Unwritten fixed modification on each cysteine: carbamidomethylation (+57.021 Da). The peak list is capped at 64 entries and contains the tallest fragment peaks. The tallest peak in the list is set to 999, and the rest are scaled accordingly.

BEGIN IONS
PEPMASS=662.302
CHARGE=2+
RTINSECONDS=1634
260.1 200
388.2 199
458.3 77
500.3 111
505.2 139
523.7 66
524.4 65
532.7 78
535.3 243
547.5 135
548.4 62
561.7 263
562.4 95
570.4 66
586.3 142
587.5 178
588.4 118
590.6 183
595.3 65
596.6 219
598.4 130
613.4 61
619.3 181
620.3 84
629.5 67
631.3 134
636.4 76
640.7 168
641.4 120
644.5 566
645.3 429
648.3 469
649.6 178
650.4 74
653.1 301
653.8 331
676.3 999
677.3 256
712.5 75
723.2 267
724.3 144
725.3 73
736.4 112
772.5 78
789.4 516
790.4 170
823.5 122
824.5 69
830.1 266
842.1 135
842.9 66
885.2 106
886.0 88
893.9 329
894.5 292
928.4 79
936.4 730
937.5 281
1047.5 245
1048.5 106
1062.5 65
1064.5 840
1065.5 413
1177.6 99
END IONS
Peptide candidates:
  MQQFLGNNEDK, 0.99
Modifications: none; Theoretical neutral mass: 1322.5925 Da; Share of listed intensity explained: 53%; Backbone bonds with an ion: 8 of 10; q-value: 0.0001; Taxon: Chlamydomonas reinhardtii; Order not fixed by the main ion series: M1-Q2, N8-E9
Peak identities:
y6	676.3
y9	1064.5
y8	936.4
y7	789.4
b5	648.3
y9 iso1	1065.5
p-H2O^2	653.1
y8 iso1	937.5
y6 iso1	677.3
y9-NH3	1047.5
b4	535.3
b2	260.1
b3	388.2
y5	619.3
y7 iso1	790.4
y4	505.2
b5-NH3	631.3
y9-NH3 iso1	1048.5
b10	1177.6
y5 iso1	620.3
y9^2	532.7
y7-NH3	772.5
y9-H2O^2	523.7
b9	1062.5

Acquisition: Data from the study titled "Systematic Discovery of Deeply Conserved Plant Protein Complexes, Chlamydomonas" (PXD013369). The sample originates from Chlamydomonas reinhardtii. Sample details: run type: fraction series; material: whole cells; fraction: 50. enzyme=trypsin. Fragmentation technique: CID. MS2 resolution: low (0.5 m/z tolerance).